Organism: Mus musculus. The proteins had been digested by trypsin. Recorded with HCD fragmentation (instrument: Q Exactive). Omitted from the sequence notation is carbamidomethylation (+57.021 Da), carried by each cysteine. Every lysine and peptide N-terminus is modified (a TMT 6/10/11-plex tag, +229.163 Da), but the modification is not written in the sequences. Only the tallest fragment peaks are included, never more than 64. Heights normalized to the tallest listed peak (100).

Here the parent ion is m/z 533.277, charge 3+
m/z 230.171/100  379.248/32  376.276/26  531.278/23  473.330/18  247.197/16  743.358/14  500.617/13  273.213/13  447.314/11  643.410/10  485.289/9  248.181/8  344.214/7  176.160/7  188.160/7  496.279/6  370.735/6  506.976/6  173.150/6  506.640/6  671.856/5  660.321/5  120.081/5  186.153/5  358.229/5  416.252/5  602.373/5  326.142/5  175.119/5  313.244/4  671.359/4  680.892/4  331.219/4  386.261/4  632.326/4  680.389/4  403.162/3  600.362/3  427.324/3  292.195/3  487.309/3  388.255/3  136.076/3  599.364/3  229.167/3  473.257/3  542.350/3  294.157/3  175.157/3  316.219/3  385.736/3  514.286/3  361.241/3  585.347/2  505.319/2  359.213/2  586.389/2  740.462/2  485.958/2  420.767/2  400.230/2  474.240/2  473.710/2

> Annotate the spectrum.
  376.276 y1
  447.314 y2
  379.248 y5^2+
  416.252 b1
  531.278 b2
  660.321 b3
  586.389 y3-NH3
  643.410 y4-NH3
  740.462 y5-NH3
  370.735 y5-NH3^2+
  420.767 y6-H3PO4^2+
  485.289 y7-H3PO4^2+
  743.358 b4-H3PO4
  388.255 a1
  632.326 a3
  500.617 precursor-H3PO4^3+
  230.171 whole tag

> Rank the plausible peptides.
WDET[+79.9663]PGRAK (99%)